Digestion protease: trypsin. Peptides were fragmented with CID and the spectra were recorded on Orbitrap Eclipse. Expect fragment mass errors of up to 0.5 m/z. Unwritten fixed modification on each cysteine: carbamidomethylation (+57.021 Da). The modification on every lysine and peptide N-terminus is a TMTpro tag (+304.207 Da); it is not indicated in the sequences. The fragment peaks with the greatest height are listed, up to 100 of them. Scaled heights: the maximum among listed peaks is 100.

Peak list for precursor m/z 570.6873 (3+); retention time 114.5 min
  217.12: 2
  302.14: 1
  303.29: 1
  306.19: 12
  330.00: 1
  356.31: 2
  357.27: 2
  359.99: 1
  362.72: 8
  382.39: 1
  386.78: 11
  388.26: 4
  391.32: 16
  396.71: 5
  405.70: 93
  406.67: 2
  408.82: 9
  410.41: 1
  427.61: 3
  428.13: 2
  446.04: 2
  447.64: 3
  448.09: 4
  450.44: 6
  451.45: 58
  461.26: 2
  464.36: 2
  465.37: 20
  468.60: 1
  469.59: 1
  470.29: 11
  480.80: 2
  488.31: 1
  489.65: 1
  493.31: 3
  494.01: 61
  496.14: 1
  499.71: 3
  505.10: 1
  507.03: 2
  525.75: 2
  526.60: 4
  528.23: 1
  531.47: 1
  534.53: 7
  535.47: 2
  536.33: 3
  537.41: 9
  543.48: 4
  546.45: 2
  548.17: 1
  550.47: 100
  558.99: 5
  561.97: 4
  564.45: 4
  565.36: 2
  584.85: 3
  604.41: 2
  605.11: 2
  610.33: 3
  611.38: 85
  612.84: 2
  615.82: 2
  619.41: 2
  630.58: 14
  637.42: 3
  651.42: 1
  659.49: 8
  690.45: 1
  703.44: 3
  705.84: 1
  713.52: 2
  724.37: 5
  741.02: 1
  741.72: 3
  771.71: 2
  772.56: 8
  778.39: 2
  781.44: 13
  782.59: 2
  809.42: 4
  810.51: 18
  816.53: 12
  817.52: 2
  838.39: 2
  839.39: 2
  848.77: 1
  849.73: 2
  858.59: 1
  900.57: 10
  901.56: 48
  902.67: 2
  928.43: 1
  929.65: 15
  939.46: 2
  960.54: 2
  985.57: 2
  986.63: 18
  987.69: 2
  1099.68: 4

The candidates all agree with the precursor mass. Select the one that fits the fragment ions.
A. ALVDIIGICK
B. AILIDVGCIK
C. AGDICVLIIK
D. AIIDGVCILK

Candidate A. b and y ion matches: 15 for A, 10 for B, 4 for C and 5 for D.

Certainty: 0.99
Matched peaks:
  306.19 y_2++
  362.72 y_3++
  391.32 y_4++
  408.82 b_5++
  451.45 y_1
  465.37 b_6++
  494.01 b_7++
  550.47 b_8++
  561.97 y_7++
  611.38 y_2
  630.58 b_9++
  703.44 b_4
  724.37 y_3
  781.44 y_4
  782.59 y_4 isotope
  816.53 b_5
  817.52 b_5 isotope
  929.65 b_6
  986.63 b_7
  987.69 b_7 isotope
  1099.68 b_8